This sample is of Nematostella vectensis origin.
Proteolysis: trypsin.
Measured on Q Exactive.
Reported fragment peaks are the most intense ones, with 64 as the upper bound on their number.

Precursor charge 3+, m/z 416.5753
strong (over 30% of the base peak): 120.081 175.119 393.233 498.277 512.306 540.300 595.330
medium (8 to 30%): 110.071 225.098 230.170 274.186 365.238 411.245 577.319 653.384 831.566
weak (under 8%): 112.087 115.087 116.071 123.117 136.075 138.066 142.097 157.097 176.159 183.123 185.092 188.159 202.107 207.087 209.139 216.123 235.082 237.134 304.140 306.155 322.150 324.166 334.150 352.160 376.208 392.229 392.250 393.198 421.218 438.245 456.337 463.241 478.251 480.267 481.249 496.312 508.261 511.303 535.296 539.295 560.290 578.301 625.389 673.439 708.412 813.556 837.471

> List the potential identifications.
[TMT6plex]-YFLPSHVR (high)

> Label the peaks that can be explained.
{"110.07": "H immonium", "112.09": "R-NH3 immonium", "120.08": "F immonium", "136.08": "Y immonium", "157.10": "internal-PS-CO", "175.12": "y(1)", "185.09": "internal-PS", "207.09": "internal-SH-H2O", "209.14": "internal-HV-CO", "225.10": "internal-SH", "230.17": "intact tag", "237.13": "internal-HV", "274.19": "y(2)", "304.14": "internal-PSH-H2O", "306.16": "internal-SHV-H2O", "322.15": "internal-PSH", "324.17": "internal-SHV", "365.24": "a(1)", "393.23": "b(1)", "411.25": "y(3)", "421.22": "internal-PSHV", "480.27": "y(4)-H2O", "481.25": "y(4)-NH3", "498.28": "y(4)", "512.31": "a(2)", "540.30": "b(2)", "577.32": "y(5)-H2O", "578.30": "y(5)-NH3", "595.33": "y(5)", "625.39": "a(3)", "653.38": "b(3)", "708.41": "y(6)", "837.47": "b(5)"}

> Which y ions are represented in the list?
y1, y2, y3, y4, y5 and y6.